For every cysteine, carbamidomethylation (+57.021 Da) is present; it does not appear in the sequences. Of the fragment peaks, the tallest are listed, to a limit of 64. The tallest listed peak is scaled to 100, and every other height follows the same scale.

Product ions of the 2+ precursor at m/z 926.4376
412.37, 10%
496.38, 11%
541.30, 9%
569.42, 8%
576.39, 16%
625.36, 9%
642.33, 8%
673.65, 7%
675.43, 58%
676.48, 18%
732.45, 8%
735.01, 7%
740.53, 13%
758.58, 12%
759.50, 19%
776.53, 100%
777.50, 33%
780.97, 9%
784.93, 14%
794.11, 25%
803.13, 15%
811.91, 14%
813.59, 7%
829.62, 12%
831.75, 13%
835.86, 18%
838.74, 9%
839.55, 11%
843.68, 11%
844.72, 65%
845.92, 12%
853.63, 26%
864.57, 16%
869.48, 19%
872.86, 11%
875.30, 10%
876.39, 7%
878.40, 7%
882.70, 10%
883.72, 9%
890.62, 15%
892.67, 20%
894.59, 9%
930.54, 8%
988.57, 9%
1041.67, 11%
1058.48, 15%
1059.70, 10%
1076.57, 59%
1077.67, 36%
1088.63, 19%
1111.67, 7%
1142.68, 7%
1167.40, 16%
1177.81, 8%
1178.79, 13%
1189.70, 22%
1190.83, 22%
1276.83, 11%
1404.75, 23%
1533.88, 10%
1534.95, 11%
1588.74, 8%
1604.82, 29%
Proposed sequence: K[+6.0201]PENAETPSQTSQEATQ
Conf.: almost certain, 99%
Modifications: a heavy SILAC label on K1
Theoretical neutral mass: 1850.8589 Da
Cleavages seen: 9 of 16
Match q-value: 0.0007
Measured neutral mass: 1850.861 Da
Residues the ladder does not order: K1-E6, P8-Q10
Peak labels: 576.39 is y5; 1076.57 is y10; 675.43 is b6; 776.53 is b7; 1088.63 is b10; 1189.70 is b11; 1276.83 is b12; 1404.75 is b13; 1533.88 is b14; 1604.82 is b15; 803.13 is b15 2+; 853.63 is b16 2+; 759.50 is b7-NH3; 844.72 is b16-H2O 2+; 758.58 is b7-H2O or b14-H2O 2+; 676.48 is b6 isotope; 777.50 is b7 isotope; 1077.67 is y10 isotope; 1534.95 is b14 isotope

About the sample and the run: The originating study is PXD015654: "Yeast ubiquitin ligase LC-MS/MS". The sample was prepared from Saccharomyces cerevisiae. Sample details: material: cells; medium: synthetic complete medium (SILAC light/heavy); time: early logarithmic phase. The protein sample was treated with trypsin for digestion. Run on LTQ Orbitrap Velos, fragmented with CID. Fragment tolerance: 0.5 m/z.